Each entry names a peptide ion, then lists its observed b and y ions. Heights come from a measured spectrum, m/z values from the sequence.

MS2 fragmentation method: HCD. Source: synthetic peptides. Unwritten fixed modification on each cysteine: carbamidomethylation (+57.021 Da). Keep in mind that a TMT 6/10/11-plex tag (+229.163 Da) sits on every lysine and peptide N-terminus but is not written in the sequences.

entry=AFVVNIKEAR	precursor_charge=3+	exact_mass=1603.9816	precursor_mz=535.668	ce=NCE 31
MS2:
175.119 22 <y1>
246.156 67 <y2>
301.207 8 <b1>
423.274 2 <y5++>
448.276 6 <b2>
480.295 2 <y6++>
529.830 3 <y7++>
547.344 14 <b3>
579.364 5 <y8++>
615.902 16 <b7++>
646.413 17 <b4>
652.898 13 <y9++>
680.424 100 <b8++>
715.942 27 <b9++>
732.457 2 <y4>
760.456 8 <b5>
959.584 2 <y6>
1058.652 2 <y7>
END

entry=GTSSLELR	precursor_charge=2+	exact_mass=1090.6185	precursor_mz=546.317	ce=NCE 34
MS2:
175.119 70 <y1>
287.192 6 <b1>
288.203 100 <y2>
388.239 4 <b2>
475.271 6 <b3>
530.330 2 <y4>
562.303 26 <b4>
617.362 3 <y5>
675.387 27 <b5>
704.394 3 <y6>
804.430 89 <b6>
805.441 43 <y7>
917.514 17 <b7>
END

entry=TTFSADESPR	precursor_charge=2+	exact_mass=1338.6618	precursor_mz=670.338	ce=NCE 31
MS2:
175.119 7 <y1>
272.172 10 <y2>
331.218 16 <b1>
359.204 46 <y3>
432.266 11 <b2>
488.246 100 <y4>
579.334 5 <b3>
603.273 5 <y5>
666.366 5 <b4>
737.403 8 <b5>
761.342 6 <y7>
852.430 91 <b6>
908.411 8 <y8>
981.473 33 <b7>
1009.458 12 <y9>
1068.505 20 <b8>
END

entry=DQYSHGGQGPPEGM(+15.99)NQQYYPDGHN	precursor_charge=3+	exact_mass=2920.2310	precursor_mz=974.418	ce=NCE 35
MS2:
133.061 1 <y1>
270.120 26 <y2>
327.141 34 <y3>
345.197 23 <b1>
430.709 16 <b5++>
433.177 2 <y7++>
442.168 12 <y4>
459.219 27 <b6++>
473.256 21 <b2>
487.730 32 <b7++>
539.221 100 <y5>
551.759 38 <b8++>
580.270 65 <b9++>
628.797 30 <b10++>
636.319 29 <b3>
677.323 3 <b11++>
702.284 34 <y6>
723.351 56 <b4>
741.844 17 <b12++>
770.355 14 <b13++>
843.873 6 <b14++>
860.410 32 <b5>
865.348 10 <y7>
881.860 3 <y15++>
900.894 8 <b15++>
917.431 16 <b6>
964.923 8 <b16++>
974.453 34 <b7>
993.406 4 <y8>
1028.953 7 <b17++>
1102.511 30 <b8>
1110.484 4 <b18++>
1159.533 33 <b9>
1235.508 2 <y10>
1256.586 3 <b10>
1482.681 3 <b12>
1539.703 2 <b13>
END

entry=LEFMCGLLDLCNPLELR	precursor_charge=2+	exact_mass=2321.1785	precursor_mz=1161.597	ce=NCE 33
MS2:
175.119 35 <y1>
288.203 54 <y2>
343.254 50 <b1>
417.246 8 <y3>
472.297 84 <b2>
530.330 2 <y4>
619.365 53 <b3>
627.382 33 <y5>
741.425 13 <y6>
750.406 39 <b4>
901.456 13 <y7>
910.436 23 <b5>
967.458 28 <b6>
1014.540 100 <y8>
1080.542 34 <b7>
1129.567 24 <y9>
1193.626 19 <b8>
1242.651 20 <y10>
1308.653 57 <b9>
1355.735 7 <y11>
1412.757 22 <y12>
1421.737 12 <b10>
1572.787 21 <y13>
1581.768 5 <b11>
1695.811 11 <b12>
1703.828 14 <y14>
1850.896 14 <y15>
1979.939 11 <y16>
END

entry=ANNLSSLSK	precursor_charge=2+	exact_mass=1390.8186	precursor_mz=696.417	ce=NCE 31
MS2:
301.207 51 <b1>
376.276 52 <y1>
415.250 33 <b2>
463.308 58 <y2>
529.293 53 <b3>
576.392 23 <y3>
642.377 66 <b4>
663.424 44 <y4>
729.409 38 <b5>
750.456 100 <y5>
816.441 28 <b6>
863.540 32 <y6>
929.525 36 <b7>
977.583 24 <y7>
1016.557 27 <b8>
1091.626 59 <y8>
END

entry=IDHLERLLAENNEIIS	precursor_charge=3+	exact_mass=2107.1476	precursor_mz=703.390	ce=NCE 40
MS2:
106.050 2 <y1>
110.071 5 <imm. H>
219.134 27 <y2>
298.174 9 <b3++>
343.254 15 <b1>
354.716 3 <b4++>
419.237 4 <b5++>
458.281 79 <b2>
497.288 16 <b6++>
553.830 15 <b7++>
595.340 16 <b3>
610.372 34 <b8++>
645.890 27 <b9++>
708.424 5 <b4>
710.411 53 <b10++>
767.433 85 <b11++>
824.454 100 <b12++>
837.467 6 <b5>
888.976 71 <b13++>
945.518 3 <b14++>
993.568 1 <b6>
1106.652 1 <b7>
1219.736 1 <b8>
1419.816 1 <b10>
END

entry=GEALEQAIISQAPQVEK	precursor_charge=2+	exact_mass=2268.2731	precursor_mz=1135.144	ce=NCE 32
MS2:
287.192 3 <b1>
376.276 39 <y1>
416.234 15 <b2>
487.271 20 <b3>
505.318 25 <y2>
600.355 25 <b4>
604.387 15 <y3>
729.398 34 <b5>
732.445 3 <y4>
829.498 100 <y5>
857.457 32 <b6>
900.535 36 <y6>
928.494 49 <b7>
1028.594 11 <y7>
1041.578 51 <b8>
1115.626 43 <y8>
1154.662 37 <b9>
1228.710 24 <y9>
1241.694 10 <b10>
1341.794 10 <y10>
1369.752 7 <b11>
1412.831 7 <y11>
1440.790 16 <b12>
1540.890 3 <y12>
1669.932 2 <y13>
END

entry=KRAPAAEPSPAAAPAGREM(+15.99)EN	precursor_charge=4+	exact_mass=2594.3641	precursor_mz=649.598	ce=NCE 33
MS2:
133.061 4 <y1>
394.917 4 <b7+++>
427.268 8 <b8+++>
456.278 30 <b9+++>
460.201 71 <y8++>
488.629 13 <b10+++>
495.719 5 <y9++>
512.308 89 <b11+++>
527.350 3 <b6++>
535.987 37 <b12+++>
559.666 12 <b13+++>
591.872 34 <b7++>
615.283 2 <y12++>
640.398 4 <b8++>
683.914 100 <b9++>
686.737 1 <b17+++>
751.304 10 <y6>
767.959 63 <b11++>
778.763 2 <b19+++>
803.477 64 <b12++>
821.777 2 <b20+++>
822.341 11 <y7>
838.996 46 <b13++>
919.394 63 <y8>
990.431 6 <y9>
1061.468 4 <y10>
1132.505 1 <y11>
1182.736 1 <b7>
END

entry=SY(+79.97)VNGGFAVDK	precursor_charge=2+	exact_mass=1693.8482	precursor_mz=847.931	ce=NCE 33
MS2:
317.202 13 <b1>
376.276 100 <y1>
491.303 26 <y2>
560.232 11 <b2>
590.371 12 <y3>
659.300 13 <b3>
661.408 14 <y4>
773.343 14 <b4>
830.365 7 <b5>
865.498 6 <y6>
887.386 6 <b6>
922.520 11 <y7>
1034.455 7 <b7>
1036.562 10 <y8>
1105.492 8 <b8>
1135.631 4 <y9>
1204.560 7 <b9>
1319.587 22 <b10>
1378.661 2 <y10>
END

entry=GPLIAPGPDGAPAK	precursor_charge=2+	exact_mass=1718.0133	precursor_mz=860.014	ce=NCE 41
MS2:
287.192 37 <b1>
376.276 36 <y1>
384.244 16 <b2>
447.313 7 <y2>
497.328 100 <b3>
544.366 84 <y3>
610.413 66 <b4>
615.403 8 <y4>
672.424 29 <y5>
681.450 26 <b5>
787.451 3 <y6>
835.524 2 <b7>
884.504 8 <y7>
941.525 6 <y8>
1038.578 13 <y9>
1047.604 2 <b9>
1104.625 1 <b10>
1109.615 3 <y10>
1175.662 1 <b11>
END

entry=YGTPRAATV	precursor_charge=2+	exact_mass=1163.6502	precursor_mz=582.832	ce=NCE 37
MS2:
118.086 10 <y1>
219.134 52 <y2>
393.234 33 <b1>
402.732 67 <b5++>
438.250 10 <b6++>
450.255 14 <b2>
473.769 14 <b7++>
524.293 29 <b8++>
551.303 100 <b3>
614.362 29 <y6>
772.431 38 <y8>
END

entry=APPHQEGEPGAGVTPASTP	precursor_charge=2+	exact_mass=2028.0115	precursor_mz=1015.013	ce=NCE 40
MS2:
116.071 47 <y1>
217.118 22 <y2>
301.207 100 <b1>
375.187 4 <y4>
398.260 47 <b2>
472.240 22 <y5>
495.313 4 <b3>
573.288 4 <y6>
586.799 24 <b9++>
615.309 56 <b10++>
632.372 96 <b4>
650.828 38 <b11++>
679.339 60 <b12++>
728.873 9 <b13++>
760.430 40 <b5>
889.473 27 <b6>
946.494 20 <b7>
1075.537 98 <b8>
1229.611 9 <b10>
1300.648 7 <b11>
1357.670 13 <b12>
1456.738 7 <b13>
END

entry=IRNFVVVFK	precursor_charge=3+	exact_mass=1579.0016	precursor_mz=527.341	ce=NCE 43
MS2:
250.181 27 <b2++>
262.176 2 <y2++>
307.203 41 <b3++>
311.710 1 <y3++>
343.254 10 <b1>
376.276 76 <y1>
380.737 52 <b4++>
430.271 61 <b5++>
479.805 46 <b6++>
499.355 4 <b2>
523.344 100 <y2>
529.340 17 <b7++>
602.874 3 <b8++>
613.398 3 <b3>
619.385 1 <y8++>
622.413 51 <y3>
721.481 28 <y4>
760.467 9 <b4>
820.549 4 <y5>
859.535 14 <b5>
958.604 12 <b6>
967.618 1 <y6>
1057.672 5 <b7>
1081.661 1 <y7>
1204.740 2 <b8>
END